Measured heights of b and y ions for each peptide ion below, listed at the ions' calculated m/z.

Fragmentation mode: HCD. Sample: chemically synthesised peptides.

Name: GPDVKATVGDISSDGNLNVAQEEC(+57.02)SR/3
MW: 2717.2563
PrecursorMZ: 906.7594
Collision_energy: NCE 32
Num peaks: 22
155.081 6 b2
175.119 13 y1
262.151 9 y2
270.108 10 b3
369.177 11 b4
422.182 16 y3
497.272 3 b5
551.224 19 y4
568.309 6 b6
669.357 5 b7
680.267 27 y5
768.425 7 b8
808.325 35 y6
813.902 10 b17++
879.362 100 y7
940.473 10 b10
978.431 35 y8
1053.557 7 b11
1092.474 44 y9
1140.589 11 b12
1205.558 8 y10
1227.622 5 b13

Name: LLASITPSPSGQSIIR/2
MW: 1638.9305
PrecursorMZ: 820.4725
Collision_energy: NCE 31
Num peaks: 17
175.119 3 y1
227.175 15 b2
298.213 5 b3
385.245 8 b4
429.246 5 y8++
521.288 8 y10++
571.812 6 y11++
599.376 2 b6
760.431 3 y7
857.484 14 y8
944.516 6 y9
1024.567 2 b11
1041.569 100 y10
1142.616 40 y11
1255.700 6 y12
1342.733 5 y13
1413.770 4 y14

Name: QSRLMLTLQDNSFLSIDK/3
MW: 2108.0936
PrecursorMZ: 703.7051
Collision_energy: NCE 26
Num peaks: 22
147.113 31 y1
262.140 25 y2
375.224 7 y3
415.731 35 b7++
462.256 48 y4
472.273 9 b8++
536.303 22 b9++
575.340 18 y5
583.788 23 y10++
616.324 29 b5
640.330 32 y11++
694.354 31 b12++
722.408 28 y6
729.408 58 b6
809.440 33 y7
830.455 94 b7
869.458 11 y15++
923.483 46 y8
943.539 47 b8
1038.510 100 y9
1166.569 71 y10
1279.653 13 y11

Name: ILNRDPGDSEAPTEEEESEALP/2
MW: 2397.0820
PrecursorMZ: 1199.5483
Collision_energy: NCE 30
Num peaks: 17
116.071 7 y1
229.155 10 y2
612.346 31 b5
812.876 7 b15++
877.397 6 b16++
881.448 25 b8
941.919 17 b17++
985.435 9 b18++
1029.443 8 y19++
1032.437 7 y9
1049.956 16 b19++
1085.475 37 b20++
1086.464 18 y20++
1097.522 43 b10
1168.559 100 b11
1366.660 7 b13
1495.702 6 b14

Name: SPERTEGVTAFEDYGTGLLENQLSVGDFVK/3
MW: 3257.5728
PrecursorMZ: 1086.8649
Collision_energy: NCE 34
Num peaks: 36
147.113 20 y1
185.092 4 b2
197.128 3 y3++
246.181 19 y2
393.250 25 y3
470.236 22 b4
479.235 10 b9++
508.277 18 y4
514.754 11 b10++
565.298 92 y5
571.283 5 b5
588.288 6 b11++
652.810 7 b12++
664.366 41 y6
700.326 27 b6
710.323 19 b13++
751.398 100 y7
757.348 13 b7
856.416 53 b8
864.483 40 y8
899.400 9 b17++
957.464 30 b9
992.541 11 y9
1028.501 59 b10
1106.584 39 y10
1175.569 26 b11
1235.627 50 y11
1304.612 24 b12
1348.711 38 y12
1419.639 62 b13
1461.795 7 y13
1518.816 14 y14
1582.702 9 b14
1619.864 5 y15
1639.724 5 b15
1676.885 7 y16

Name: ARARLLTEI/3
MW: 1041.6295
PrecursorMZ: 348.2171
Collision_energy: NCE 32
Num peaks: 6
132.102 95 y1
228.146 100 b2
284.688 23 b5++
341.230 47 b6++
391.753 43 b7++
456.275 75 b8++

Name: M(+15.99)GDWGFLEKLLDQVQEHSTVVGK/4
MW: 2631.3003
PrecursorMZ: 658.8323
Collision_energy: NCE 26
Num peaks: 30
147.113 17 y1
204.134 25 y2
205.064 44 b2
303.203 10 y3
320.091 33 b3
364.208 9 y7++
492.759 7 y9++
506.170 8 b4
518.282 11 y14+++
542.293 6 y10++
560.981 17 y15+++
590.351 14 y6
603.995 12 y16+++
606.323 54 y11++
641.690 27 y17+++
663.836 71 y12++
690.713 36 y18+++
709.720 100 y19+++
710.260 9 b6
711.342 17 b12++
720.378 48 y13++
727.410 14 y7
771.746 77 y20+++
776.920 40 y14++
810.088 50 y21+++
829.096 48 y22+++
840.968 13 y15++
856.452 11 y8
905.489 16 y16++
984.511 11 y9

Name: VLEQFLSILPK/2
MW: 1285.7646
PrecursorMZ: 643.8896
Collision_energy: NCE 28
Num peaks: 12
147.113 21 y1
213.160 97 b2
244.166 61 y2
342.202 31 b3
357.250 23 y3
557.366 51 y5
617.329 17 b5
670.450 35 y6
817.518 52 y7
930.529 17 b8
945.577 28 y8
1074.619 100 y9

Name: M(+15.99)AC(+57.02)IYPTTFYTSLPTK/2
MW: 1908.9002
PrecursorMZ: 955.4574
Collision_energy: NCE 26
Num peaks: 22
147.113 1 y1
219.080 10 b2
345.213 13 y3
379.110 31 b3
458.297 2 y4
492.194 23 b4
545.329 3 y5
628.332 2 y11++
646.377 3 y6
655.258 18 b5
709.864 5 y12++
809.440 4 y7
846.421 1 y14++
956.509 4 y8
1057.556 4 y9
1158.604 3 y10
1255.657 100 y11
1418.720 62 y12
1531.804 17 y13
1565.701 1 b13
1691.835 7 y14
1762.872 2 y15

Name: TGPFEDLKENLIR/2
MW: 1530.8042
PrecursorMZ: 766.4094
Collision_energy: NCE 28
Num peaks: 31
159.076 2 b2
175.119 12 y1
256.129 7 b3
288.203 4 y2
401.287 2 y3
403.198 4 b4
443.279 1 y7++
500.793 1 y8++
515.330 9 y4
532.240 6 b5
565.314 5 y9++
622.812 1 b11++
638.848 4 y10++
644.373 20 y5
647.267 8 b6
679.354 2 b12++
687.375 100 y11++
715.886 35 y12++
760.351 6 b7
772.468 23 y6
885.552 18 y7
888.446 2 b8
1000.579 26 y8
1017.489 3 b9
1129.621 17 y9
1131.532 1 b10
1244.616 2 b11
1276.690 8 y10
1357.700 3 b12
1373.742 3 y11
1430.764 1 y12

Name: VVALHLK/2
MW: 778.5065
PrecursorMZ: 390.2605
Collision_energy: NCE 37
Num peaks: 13
147.113 19 y1
199.144 46 b2
255.674 1 y4++
260.197 47 y2
270.181 7 b3
291.192 2 y5++
340.726 1 y6++
383.265 1 b4
397.256 100 y3
510.340 23 y4
520.324 2 b5
581.377 57 y5
680.445 18 y6

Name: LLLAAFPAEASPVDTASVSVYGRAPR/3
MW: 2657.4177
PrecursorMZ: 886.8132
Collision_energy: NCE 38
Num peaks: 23
175.119 58 y1
227.175 86 b2
272.172 11 y2
340.259 20 b3
343.209 11 y3
411.297 10 b4
453.251 6 y8++
482.334 5 b5
632.344 81 y12++
689.857 6 y13++
787.918 46 y15++
831.434 19 y16++
866.952 30 y17++
905.495 14 y8
931.474 17 y18++
966.992 8 y19++
1015.519 100 y20++
1089.053 14 y21++
1091.596 11 y10
1124.572 17 y22++
1160.090 10 y23++
1263.680 22 y12
1378.707 15 y13